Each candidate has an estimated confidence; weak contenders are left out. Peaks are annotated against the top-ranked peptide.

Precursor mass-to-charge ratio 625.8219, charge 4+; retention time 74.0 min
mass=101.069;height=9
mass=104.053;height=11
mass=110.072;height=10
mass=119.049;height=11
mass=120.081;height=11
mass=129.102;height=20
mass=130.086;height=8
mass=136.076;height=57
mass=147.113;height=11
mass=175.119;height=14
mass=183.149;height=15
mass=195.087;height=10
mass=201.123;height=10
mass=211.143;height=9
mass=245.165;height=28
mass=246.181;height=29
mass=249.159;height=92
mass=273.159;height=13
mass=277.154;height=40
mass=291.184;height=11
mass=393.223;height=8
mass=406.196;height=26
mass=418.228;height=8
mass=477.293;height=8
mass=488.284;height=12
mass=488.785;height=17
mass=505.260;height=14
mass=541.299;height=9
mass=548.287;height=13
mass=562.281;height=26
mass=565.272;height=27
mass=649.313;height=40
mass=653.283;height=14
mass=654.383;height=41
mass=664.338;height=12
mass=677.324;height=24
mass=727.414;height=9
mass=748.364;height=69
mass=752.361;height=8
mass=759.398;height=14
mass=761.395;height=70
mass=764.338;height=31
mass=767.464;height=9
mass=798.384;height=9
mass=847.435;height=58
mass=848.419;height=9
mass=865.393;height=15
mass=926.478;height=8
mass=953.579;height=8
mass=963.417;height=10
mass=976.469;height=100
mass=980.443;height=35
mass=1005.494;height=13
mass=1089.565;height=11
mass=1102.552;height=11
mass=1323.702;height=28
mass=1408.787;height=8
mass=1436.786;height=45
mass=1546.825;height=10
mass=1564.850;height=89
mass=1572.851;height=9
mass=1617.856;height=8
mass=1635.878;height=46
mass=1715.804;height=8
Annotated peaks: y1 +K (147.113), y2 +V (246.181), y4 +GD (418.228), y5 +S (505.260), y6 +G (562.281), y7 +S (649.313), y8 +D (764.338), y9 +T (865.393), b5 (541.299), b6 +I (654.383), b7 +L (767.464), b12 (1323.702), b13 +L (1436.786), b14 +Q (1564.850), b15 +A (1635.878), b17++ +TD (926.478), b22+++ (752.361), y1-H2O (129.102), y1-NH3 (130.086), y14-H2O++ (677.324), y17-H2O (1715.804), b14-H2O (1546.825), b15-H2O (1617.856), a13 (1408.787), Q immonium (101.069), H immonium (110.072), F immonium (120.081)
Best candidate: KPISDILSQFHGLQATDSGSGDVK
Probability: 0.99
Formula: C108H174N30O38
Theoretical neutral mass: 2499.2605 Da
Matched intensity: 39%
Bonds covered: 14 of 23
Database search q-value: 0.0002
From protein: 2-oxoglutarate dehydrogenase, mitochondrial (Ogdh2, Q95T35)
Location: 342-365
Taxon: Drosophila melanogaster
Neutral mass: 2499.258 Da
Apparently also in the isolation window: YLEVAEMLER (2+), giving y1 (175.119), b2 (277.154), b3 (406.196), y4 (548.287), y6 (748.364), y7 (847.435), y8 (976.469), y9 (1089.565)

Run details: The sample analysed here came from Drosophila melanogaster. Experimental condition: strain: w1118; material: sperm from seminal vesicles; time: 7 days old; medium: cornmeal medium. For digestion, trypsin was used. The mass spectrometer was Q Exactive.